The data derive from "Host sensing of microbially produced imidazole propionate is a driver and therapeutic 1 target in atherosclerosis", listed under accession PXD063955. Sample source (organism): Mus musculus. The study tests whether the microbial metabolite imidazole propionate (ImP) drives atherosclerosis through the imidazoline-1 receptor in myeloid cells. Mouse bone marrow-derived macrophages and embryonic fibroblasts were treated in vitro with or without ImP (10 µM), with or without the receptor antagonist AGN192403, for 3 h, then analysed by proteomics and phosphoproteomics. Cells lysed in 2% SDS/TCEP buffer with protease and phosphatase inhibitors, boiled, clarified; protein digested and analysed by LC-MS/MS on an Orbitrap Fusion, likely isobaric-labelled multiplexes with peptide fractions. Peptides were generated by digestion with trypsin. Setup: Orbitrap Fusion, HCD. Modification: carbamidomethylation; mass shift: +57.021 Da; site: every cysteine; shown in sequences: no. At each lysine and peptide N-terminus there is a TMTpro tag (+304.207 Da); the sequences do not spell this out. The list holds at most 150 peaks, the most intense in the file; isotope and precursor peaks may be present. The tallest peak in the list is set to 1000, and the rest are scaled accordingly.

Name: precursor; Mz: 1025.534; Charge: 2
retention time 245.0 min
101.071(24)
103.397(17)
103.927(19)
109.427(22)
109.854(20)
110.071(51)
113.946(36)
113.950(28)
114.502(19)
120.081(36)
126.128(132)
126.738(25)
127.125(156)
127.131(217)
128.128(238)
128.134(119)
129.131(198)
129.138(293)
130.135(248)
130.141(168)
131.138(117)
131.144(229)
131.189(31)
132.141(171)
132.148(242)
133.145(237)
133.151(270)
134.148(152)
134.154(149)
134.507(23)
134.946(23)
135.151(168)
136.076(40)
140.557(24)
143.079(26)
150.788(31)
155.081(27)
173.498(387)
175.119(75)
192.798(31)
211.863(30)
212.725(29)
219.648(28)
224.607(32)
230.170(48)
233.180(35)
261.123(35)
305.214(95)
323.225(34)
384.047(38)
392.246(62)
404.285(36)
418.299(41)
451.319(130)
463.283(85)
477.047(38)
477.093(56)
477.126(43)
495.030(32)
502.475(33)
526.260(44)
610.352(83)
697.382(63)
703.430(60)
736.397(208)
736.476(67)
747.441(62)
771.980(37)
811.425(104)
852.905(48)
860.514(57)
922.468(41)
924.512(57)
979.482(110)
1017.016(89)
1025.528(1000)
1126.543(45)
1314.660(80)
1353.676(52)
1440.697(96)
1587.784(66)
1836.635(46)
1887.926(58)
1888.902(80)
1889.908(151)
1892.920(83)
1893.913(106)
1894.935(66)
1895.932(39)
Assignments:
ion	m/z
y1	175.119
y4	526.260
y6	736.397
y8	922.468
y9	979.482
y10	1126.543
y12	1353.676
y13	1440.697
y14	1587.784
b1	392.246
b2	463.283
b3	610.352
b4	697.382
b5	811.425
b6	924.512
b10	1314.660
p-NH3++	1017.016
p++	1025.528
F immonium	120.081
Y immonium	136.076
tag ion	305.214
reporter	126.128
reporter	127.125
reporter	127.131
reporter	128.128
reporter	128.134
reporter	129.131
reporter	129.138
reporter	130.135
reporter	130.141
reporter	131.138
reporter	131.144
reporter	132.141
reporter	132.148
reporter	133.145
reporter	133.151
reporter	134.148
reporter	134.154
reporter	135.151
Match: SAFSNLFGGEPLSYTR, firm, 99%
PTMs: only the fixed ones
Chemical formula: C87[13C]7H141N21[15N]2O28
Calculated monoisotopic mass: 2049.0492 Da
Backbone bonds with an ion: 11 of 15
From protein: Transferrin receptor protein 1 (Tfrc, Q62351)
Residues: 7-22
Taxon: Mus musculus